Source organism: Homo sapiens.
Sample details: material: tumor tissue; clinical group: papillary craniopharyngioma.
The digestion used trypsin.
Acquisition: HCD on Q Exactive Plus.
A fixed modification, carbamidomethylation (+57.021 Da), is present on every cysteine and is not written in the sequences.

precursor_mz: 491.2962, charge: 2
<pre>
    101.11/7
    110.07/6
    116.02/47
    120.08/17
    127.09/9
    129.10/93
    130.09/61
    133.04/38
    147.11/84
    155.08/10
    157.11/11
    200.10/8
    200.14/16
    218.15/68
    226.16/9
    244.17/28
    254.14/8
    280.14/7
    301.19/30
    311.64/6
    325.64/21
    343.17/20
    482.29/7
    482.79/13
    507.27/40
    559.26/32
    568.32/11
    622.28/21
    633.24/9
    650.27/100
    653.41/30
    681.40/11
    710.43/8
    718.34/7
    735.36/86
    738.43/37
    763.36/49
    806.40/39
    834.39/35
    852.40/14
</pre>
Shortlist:
  RGPIGSIGPK (highly likely, 85%)
Modifications: none; Matched intensity: 36%; Backbone bonds with an ion: 4 of 9; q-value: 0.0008; Protein match: Collagen alpha-3(VI) chain (COL6A3, P12111); Residues: 2043-2052; Taxon: Homo sapiens; Neutral mass: 980.578 Da
Fragment ions:
<pre>
    101.11/7 "Imm-K"
    110.07/6 "?"
    116.02/47 "?"
    120.08/17 "?"
    127.09/9 "?"
    129.10/93 "y1-H2O"
    130.09/61 "y1-NH3"
    133.04/38 "?"
    147.11/84 "y1"
    155.08/10 "?"
    157.11/11 "?"
    200.10/8 "?"
    200.14/16 "?"
    218.15/68 "?"
    226.16/9 "y2-H2O"
    244.17/28 "y2"
    254.14/8 "?"
    280.14/7 "?"
    301.19/30 "y3"
    311.64/6 "?"
    325.64/21 "?"
    343.17/20 "?"
    482.29/7 "precursor-H2O++"
    482.79/13 "?"
    507.27/40 "?"
    559.26/32 "?"
    568.32/11 "b6"
    622.28/21 "?"
    633.24/9 "?"
    650.27/100 "?"
    653.41/30 "a7"
    681.40/11 "b7"
    710.43/8 "a8"
    718.34/7 "?"
    735.36/86 "?"
    738.43/37 "b8"
    763.36/49 "?"
    806.40/39 "?"
    834.39/35 "?"
    852.40/14 "?"
</pre>